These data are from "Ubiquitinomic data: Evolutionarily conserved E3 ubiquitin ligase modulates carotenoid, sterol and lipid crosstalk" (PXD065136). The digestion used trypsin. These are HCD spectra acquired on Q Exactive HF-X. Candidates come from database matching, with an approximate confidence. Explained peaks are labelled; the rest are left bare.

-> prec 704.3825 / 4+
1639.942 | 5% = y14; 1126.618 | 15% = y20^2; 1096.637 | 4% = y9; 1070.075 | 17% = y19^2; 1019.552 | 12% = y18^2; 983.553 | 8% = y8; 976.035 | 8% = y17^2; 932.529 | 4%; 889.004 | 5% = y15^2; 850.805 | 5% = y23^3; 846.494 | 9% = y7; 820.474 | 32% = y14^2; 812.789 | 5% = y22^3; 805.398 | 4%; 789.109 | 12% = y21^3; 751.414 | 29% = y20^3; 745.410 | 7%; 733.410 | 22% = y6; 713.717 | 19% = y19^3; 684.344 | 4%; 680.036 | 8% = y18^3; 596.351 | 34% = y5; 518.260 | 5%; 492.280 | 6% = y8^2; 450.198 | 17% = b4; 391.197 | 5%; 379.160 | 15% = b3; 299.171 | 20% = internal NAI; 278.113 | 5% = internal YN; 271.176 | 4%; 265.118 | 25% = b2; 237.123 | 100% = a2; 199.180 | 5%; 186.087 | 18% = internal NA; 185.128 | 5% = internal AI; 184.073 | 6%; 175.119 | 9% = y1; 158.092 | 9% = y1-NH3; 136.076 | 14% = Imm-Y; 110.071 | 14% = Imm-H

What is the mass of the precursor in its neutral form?
Neutral mass = 4 × (m/z − 1.00728) = 2813.501 Da.

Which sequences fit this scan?
TYNAILTSSSHPSFLVLHLHPQPVR
P(correct): 99%
Next best: none found

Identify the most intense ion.
The identity of the m/z 237.123 peak is a2: the first 2 residues (TY), charge 1+, minus CO.

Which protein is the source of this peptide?
Histidine kinase (A0A0F7SXZ2), residues 179 to 203.